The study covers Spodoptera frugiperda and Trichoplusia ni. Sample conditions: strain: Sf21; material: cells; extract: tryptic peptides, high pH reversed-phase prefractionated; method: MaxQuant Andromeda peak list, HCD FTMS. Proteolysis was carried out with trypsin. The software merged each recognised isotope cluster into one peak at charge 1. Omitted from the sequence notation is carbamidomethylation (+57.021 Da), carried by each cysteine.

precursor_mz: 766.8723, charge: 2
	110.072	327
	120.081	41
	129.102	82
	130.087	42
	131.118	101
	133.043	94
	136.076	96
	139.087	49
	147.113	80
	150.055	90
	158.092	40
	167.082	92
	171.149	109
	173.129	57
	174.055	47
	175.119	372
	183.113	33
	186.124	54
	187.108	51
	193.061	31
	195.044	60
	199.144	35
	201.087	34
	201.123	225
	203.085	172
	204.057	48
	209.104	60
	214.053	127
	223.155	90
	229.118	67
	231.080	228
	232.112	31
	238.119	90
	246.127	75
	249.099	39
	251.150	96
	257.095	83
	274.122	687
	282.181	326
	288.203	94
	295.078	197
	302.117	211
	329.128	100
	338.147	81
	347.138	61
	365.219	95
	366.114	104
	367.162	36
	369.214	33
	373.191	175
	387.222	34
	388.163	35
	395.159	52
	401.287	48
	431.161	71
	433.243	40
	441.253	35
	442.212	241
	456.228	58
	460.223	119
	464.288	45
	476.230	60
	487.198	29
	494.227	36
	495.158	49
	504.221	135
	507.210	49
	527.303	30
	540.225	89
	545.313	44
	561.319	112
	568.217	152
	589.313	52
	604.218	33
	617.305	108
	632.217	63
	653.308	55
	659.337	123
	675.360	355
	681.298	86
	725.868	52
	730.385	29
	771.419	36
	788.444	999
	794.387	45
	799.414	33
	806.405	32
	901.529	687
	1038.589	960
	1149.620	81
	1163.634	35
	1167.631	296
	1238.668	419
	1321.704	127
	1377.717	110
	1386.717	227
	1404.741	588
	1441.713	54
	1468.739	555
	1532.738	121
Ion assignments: imm. H at 110.072 | imm. C(cam) at 133.043 | y1-NH3 at 158.092 | y1 at 175.119 | b2-CH4SO at 231.080 | y2 at 288.203 | b2 at 295.078 | b3-CH4SO at 302.117 | int(AEH) at 338.147 | b3 at 366.114 | int(LNC) at 388.163 | y3 at 401.287 | b4-CH4SO at 431.161 | b4 at 495.158 | y4 at 561.319 | b5-CH4SO at 568.217 | a5 at 604.218 | b5 at 632.217 | y5 at 675.360 | b6-CH4SO at 681.298 | y6-NH3 at 771.419 | y6 at 788.444 | b7-CH4SO at 794.387 | y7 at 901.529 | y8 at 1038.589 | y9-H2O at 1149.620 | y9 at 1167.631 | y10 at 1238.668 | y11-CH4SO at 1321.704 | precursor at 1532.738
Leading candidate: M(ox)M(ox)AEHILNCILR
Probability: 0.99
Modified residues: oxidation on M1 and oxidation on M2
Calculated mass: 1531.7309 Da
Intensity explained: 48%
Precursor neutral mass: 1531.730 Da
Residues whose order the peaks leave open: none